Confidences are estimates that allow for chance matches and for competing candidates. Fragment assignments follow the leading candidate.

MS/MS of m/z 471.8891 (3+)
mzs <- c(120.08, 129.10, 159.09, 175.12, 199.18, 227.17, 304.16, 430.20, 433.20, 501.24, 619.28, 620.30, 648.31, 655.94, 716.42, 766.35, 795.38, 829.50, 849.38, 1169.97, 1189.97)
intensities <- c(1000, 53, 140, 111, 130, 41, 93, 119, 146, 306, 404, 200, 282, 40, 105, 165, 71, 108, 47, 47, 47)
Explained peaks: immonium F (120.08) | y4 (619.28) | b5 (501.24) | b6 (648.31) | y5 (766.35) | y3 (433.20) | immonium W (159.09) | b4 (430.20) | y1 (175.12) | y2 (304.16) | b7 (795.38)
Putative peptide: RADSAFFWEER [99%]
Modifications: none | Elemental formula: C64H88N18O19 | Calculated monoisotopic mass: 1412.6473 Da | Precursor mass error: -1.3 ppm | Backbone bonds with an ion: 7 of 10 | Protein: Rho-associated protein kinase let-502 (let-502, P92199) | Residues: 107-117 | Neutral mass: 1412.645 Da

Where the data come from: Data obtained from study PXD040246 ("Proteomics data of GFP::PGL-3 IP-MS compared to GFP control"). The sample comes from Caenorhabditis elegans. Experimental condition: material: embryos; treatment: heat stress (26 °C); extract: GFP-Trap immunoprecipitation. Proteins were proteolysed with trypsin. Spectra were recorded on Orbitrap Exploris 480 using HCD fragmentation.